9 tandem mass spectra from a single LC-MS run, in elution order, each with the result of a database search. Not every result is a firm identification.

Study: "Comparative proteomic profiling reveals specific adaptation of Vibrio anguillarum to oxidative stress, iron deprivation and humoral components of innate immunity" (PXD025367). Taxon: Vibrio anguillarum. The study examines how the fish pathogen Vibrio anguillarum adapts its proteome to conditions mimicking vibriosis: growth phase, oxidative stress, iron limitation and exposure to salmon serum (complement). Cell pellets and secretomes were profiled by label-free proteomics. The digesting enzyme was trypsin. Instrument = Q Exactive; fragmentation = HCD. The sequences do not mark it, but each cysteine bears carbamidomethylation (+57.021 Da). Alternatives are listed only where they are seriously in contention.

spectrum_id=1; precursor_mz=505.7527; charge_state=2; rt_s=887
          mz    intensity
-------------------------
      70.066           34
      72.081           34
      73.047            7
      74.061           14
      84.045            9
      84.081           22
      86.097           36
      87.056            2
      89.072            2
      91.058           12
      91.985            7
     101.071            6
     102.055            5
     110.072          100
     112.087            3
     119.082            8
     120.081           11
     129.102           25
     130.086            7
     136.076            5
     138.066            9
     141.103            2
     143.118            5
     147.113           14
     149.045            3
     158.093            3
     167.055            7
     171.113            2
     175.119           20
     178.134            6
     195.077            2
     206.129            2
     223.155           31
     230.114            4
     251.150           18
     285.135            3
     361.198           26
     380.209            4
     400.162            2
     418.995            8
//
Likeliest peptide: unidentified

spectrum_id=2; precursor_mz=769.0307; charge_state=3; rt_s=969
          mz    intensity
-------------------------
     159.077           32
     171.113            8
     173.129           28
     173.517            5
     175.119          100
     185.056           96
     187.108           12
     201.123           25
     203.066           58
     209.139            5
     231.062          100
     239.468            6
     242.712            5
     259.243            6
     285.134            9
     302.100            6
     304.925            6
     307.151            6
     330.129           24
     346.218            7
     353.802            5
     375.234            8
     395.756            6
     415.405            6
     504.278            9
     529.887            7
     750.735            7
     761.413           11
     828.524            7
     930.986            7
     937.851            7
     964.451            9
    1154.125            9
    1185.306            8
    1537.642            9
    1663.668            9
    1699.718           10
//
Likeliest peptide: DDVTGEDLVVRDDDKEETVR
P(correct): 85%
Marked peaks: 159.077 -> int(TG), 173.129 -> int(VT-CO), 175.119 -> y1, 201.123 -> int(VT), 203.066 -> a2, 231.062 -> b2, 302.100 -> int(GED), 330.129 -> b3, 375.234 -> y3, 504.278 -> y4, 761.413 -> y6

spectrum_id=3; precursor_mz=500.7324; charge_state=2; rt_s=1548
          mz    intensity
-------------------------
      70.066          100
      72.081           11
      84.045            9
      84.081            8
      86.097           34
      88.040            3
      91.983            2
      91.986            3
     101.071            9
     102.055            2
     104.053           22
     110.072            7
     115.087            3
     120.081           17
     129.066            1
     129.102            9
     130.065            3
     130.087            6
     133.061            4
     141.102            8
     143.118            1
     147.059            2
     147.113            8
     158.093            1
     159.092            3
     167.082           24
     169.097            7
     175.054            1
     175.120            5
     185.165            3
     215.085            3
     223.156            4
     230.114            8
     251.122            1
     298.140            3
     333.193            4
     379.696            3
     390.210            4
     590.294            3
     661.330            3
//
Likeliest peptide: (-17.03)-QMPAEQWK
P(correct): 85%
Marked peaks: 70.066 -> immonium P, 84.045 -> a1, 84.081 -> immonium K-NH3, 101.071 -> immonium Q, 102.055 -> immonium E, 104.053 -> immonium M, 129.102 -> y1-H2O, 130.087 -> y1-NH3, 141.102 -> int(PA-CO), 147.113 -> y1, 159.092 -> immonium W, 169.097 -> int(PA), 215.085 -> a2, 298.140 -> int(PAE), 333.193 -> y2, 379.696 -> y6++, 590.294 -> y4, 661.330 -> y5

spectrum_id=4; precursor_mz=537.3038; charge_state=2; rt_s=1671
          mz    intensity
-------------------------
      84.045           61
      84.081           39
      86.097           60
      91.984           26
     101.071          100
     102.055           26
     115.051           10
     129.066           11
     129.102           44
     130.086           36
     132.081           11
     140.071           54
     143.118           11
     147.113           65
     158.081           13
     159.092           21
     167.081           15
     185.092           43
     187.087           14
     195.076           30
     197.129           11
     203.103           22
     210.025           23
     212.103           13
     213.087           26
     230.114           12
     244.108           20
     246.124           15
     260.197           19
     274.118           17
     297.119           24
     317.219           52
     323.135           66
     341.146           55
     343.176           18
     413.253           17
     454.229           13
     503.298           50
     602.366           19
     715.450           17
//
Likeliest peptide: ETQLVWGLK
P(correct): 99%
Marked peaks: 84.045 -> immonium E-H2O, 84.081 -> immonium K-NH3, 86.097 -> immonium L/I, 101.071 -> immonium Q, 102.055 -> a1, 129.102 -> y1-H2O, 130.086 -> y1-NH3, 147.113 -> y1, 159.092 -> immonium W, 203.103 -> a2, 212.103 -> int(TQ-H2O), 213.087 -> b2-H2O, 230.114 -> int(TQ), 244.108 -> int(WG), 260.197 -> y2, 317.219 -> y3, 341.146 -> b3-H2O, 343.176 -> int(VWG), 454.229 -> b4-H2O, 503.298 -> y4, 602.366 -> y5, 715.450 -> y6

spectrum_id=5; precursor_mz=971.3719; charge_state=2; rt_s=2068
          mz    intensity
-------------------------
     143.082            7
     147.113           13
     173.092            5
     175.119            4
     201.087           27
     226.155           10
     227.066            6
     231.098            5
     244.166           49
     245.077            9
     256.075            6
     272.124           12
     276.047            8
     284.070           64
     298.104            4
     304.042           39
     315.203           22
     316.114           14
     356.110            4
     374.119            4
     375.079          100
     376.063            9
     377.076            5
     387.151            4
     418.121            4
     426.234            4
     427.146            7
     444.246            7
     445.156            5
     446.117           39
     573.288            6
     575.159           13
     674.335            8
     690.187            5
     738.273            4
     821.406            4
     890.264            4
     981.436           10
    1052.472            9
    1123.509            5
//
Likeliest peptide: unknown

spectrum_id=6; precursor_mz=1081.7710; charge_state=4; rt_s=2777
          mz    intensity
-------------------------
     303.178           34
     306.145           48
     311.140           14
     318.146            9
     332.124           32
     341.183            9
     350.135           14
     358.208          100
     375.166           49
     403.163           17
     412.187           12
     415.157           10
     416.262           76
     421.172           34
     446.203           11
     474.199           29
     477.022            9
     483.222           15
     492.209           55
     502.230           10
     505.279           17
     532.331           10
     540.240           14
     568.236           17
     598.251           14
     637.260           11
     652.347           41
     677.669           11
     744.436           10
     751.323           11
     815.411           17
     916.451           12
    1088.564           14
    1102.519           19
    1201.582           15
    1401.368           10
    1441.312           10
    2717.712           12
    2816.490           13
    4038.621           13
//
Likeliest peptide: unassigned

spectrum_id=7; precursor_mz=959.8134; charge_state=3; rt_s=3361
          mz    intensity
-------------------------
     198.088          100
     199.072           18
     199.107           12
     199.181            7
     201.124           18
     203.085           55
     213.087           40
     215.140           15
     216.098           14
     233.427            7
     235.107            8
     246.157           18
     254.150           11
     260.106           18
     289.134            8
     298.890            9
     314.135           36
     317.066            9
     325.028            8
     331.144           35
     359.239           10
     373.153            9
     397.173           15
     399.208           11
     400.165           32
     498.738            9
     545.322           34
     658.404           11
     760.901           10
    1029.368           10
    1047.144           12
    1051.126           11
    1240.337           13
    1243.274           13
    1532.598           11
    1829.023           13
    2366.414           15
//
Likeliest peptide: AMQSIITPDTTLCLDMGSFHIWIAR
P(correct): 90%
Marked peaks: 203.085 -> b2, 246.157 -> y2, 314.135 -> int(TPD), 331.144 -> b3, 359.239 -> y3, 400.165 -> b4-H2O, 545.322 -> y4, 658.404 -> y5

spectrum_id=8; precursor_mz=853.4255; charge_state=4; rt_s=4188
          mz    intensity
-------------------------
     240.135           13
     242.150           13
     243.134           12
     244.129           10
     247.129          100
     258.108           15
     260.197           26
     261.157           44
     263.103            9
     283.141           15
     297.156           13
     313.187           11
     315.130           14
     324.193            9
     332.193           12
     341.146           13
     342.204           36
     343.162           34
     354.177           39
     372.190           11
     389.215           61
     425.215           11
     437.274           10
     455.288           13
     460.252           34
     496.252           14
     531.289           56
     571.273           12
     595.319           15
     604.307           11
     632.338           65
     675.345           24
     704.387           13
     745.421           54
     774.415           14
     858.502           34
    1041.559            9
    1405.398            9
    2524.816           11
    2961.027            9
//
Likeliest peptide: no reliable match

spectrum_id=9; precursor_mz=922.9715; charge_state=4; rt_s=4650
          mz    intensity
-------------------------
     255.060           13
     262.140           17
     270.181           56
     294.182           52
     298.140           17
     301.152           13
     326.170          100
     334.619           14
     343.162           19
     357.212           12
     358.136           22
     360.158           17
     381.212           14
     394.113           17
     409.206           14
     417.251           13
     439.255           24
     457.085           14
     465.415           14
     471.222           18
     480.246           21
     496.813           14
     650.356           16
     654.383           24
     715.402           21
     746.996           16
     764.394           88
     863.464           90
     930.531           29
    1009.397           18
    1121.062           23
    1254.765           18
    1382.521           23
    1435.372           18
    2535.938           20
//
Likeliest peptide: SKPDILYIPDFIDDHLIDEMLDNIVNENLFK
P(correct): 60%
Marked peaks: 294.182 -> y2, 326.170 -> int(PDI), 343.162 -> int(LDN), 358.136 -> int(NEN), 360.158 -> int(PDF), 439.255 -> int(PDIL), 471.222 -> int(NENL), 650.356 -> y5, 654.383 -> b6, 715.402 -> int(PDILYI), 764.394 -> y6, 863.464 -> y7, 930.531 -> b8